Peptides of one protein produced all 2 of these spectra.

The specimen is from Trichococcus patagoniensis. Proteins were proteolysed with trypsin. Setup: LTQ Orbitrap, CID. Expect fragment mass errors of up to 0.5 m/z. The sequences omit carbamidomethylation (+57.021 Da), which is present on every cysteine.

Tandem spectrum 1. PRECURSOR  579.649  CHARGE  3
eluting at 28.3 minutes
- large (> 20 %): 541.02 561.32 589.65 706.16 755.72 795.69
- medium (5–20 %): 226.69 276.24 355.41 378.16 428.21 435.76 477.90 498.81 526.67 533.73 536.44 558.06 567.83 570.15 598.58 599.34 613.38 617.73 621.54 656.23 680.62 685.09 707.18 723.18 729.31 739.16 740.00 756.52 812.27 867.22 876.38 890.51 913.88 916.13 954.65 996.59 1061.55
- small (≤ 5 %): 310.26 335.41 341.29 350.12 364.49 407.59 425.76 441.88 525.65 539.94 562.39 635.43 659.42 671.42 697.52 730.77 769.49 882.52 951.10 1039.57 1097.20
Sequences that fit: {"KLTQSPLVETVYCAK": "probable, 95%"}
Interpreted peaks: 378.16 y3, 435.76 y7++, 498.81 b9++, 541.02 y4, 558.06 b5, 589.65 b11-H2O++, 598.58 b11++, 680.62 b12++, 723.18 y6-H2O, 795.69 b14++ or y14-H2O++, 867.22 b8, 996.59 b9

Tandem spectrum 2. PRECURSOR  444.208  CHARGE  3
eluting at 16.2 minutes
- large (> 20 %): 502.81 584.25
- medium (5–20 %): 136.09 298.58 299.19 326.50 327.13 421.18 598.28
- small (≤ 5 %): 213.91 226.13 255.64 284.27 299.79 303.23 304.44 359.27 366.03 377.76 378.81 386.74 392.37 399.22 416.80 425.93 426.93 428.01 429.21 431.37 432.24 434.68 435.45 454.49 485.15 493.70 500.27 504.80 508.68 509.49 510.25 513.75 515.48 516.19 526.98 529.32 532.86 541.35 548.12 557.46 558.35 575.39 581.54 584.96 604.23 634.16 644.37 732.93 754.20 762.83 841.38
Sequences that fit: {"YYYSGVAQDHK": "confident, 99%"}
Interpreted peaks: 299.19 a2, 327.13 b2, 377.76 y7++, 421.18 y8++, 502.81 y9++, 598.28 y5, 841.38 y8

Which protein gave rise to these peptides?
Phosphoribosylamine--glycine ligase (purD, A0A2T5IIJ8).

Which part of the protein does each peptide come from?
KLTQSPLVETVYCAK (18-32), YYYSGVAQDHK (205-215).

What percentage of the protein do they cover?
The peptides cover 26 of the 424 residues, i.e. 6%.